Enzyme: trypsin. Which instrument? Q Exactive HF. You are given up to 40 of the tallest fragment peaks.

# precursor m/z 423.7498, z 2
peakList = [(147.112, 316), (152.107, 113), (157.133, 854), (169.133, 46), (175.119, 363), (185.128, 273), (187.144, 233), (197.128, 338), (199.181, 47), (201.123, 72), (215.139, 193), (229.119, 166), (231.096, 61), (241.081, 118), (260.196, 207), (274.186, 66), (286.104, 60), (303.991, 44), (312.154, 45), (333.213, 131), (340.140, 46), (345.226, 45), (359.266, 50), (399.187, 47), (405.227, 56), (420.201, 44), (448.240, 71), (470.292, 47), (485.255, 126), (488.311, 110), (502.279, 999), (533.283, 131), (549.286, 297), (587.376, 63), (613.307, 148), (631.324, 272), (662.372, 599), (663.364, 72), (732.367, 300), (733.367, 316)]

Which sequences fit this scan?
{"AIITDSVK": "99%"}

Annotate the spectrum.
| m/z | ion |
|---|---|
| 147.112 | y1 |
| 157.133 | a2 |
| 185.128 | b2 |
| 333.213 | y3 |
| 448.240 | y4 |
| 549.286 | y5 |
| 662.372 | y6 |

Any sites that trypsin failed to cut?
There are none.

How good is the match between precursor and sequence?
With a calculated m/z of 423.7502, the error comes to -0.9 ppm.

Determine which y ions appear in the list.
y1, y3, y4, y5 and y6.

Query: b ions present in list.
b2.